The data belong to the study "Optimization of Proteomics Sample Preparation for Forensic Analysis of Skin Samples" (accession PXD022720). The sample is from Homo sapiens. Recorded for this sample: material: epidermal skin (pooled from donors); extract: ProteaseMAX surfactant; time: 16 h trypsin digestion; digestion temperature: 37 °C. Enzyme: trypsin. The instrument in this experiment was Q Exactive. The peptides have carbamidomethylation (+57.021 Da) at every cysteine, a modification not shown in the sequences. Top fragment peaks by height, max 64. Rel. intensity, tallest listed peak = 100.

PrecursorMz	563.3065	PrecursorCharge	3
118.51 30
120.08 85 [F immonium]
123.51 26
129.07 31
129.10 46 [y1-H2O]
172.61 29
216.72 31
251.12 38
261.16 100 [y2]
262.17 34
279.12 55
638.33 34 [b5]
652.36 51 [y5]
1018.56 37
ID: KFFQSLDGIMFINK [0.60]; else something unlisted [0.40]